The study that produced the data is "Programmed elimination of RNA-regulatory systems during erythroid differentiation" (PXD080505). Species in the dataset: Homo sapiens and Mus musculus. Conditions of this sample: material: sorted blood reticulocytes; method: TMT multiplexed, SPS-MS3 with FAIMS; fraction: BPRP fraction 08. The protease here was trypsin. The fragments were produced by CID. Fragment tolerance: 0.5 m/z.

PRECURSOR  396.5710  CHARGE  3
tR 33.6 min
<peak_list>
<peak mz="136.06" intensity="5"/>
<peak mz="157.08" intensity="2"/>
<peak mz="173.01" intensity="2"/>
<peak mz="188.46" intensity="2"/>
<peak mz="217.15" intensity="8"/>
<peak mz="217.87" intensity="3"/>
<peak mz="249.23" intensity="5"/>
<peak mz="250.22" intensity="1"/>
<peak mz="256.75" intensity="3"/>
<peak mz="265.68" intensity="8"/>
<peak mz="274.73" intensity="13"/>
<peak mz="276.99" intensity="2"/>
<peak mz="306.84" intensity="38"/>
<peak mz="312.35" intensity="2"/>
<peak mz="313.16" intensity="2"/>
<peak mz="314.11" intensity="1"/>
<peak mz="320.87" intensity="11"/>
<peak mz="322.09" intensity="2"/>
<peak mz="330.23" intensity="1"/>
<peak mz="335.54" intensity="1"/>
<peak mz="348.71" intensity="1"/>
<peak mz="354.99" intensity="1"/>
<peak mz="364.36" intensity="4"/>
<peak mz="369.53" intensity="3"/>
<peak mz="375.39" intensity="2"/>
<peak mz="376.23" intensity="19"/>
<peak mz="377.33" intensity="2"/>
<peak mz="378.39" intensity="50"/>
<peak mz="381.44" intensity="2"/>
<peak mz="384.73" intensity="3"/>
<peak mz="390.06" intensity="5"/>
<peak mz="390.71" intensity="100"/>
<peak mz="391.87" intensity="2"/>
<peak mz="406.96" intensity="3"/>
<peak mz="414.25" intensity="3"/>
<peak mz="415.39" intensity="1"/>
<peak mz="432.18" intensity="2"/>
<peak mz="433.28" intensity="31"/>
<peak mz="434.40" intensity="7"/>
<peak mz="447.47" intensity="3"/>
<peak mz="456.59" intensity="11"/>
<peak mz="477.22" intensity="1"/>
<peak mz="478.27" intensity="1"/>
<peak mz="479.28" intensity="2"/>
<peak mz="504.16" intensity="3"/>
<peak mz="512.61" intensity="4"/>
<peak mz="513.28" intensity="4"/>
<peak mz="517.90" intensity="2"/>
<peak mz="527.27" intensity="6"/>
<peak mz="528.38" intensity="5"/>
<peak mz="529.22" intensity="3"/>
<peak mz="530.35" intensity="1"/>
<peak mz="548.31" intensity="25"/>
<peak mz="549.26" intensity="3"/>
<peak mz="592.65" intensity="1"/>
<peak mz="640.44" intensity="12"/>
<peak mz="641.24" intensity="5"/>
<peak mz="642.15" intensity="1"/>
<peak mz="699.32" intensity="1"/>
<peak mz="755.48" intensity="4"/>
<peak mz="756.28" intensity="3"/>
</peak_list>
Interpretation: YLHLLDGK[+229.1629] (0.99)
Modified residues: a TMT 6/10/11-plex tag on K8
Theoretical neutral mass: 1186.6913 Da
Intensity explained: 70%
Organism: Mus musculus
Order not fixed by the main ion series: Y1-L2
Annotation: 217.15 -> y2++, 249.23 -> a2, 274.73 -> y3++, 320.87 -> b5++, 376.23 -> y1, 377.33 -> y1 M+1, 378.39 -> b6++, 390.71 -> prec-H2O+++, 406.96 -> b7++, 414.25 -> b3, 433.28 -> y2, 434.40 -> y2 M+1, 456.59 -> y6++, 527.27 -> b4, 548.31 -> y3, 549.26 -> y3 M+1, 640.44 -> b5, 641.24 -> b5 M+1, 755.48 -> b6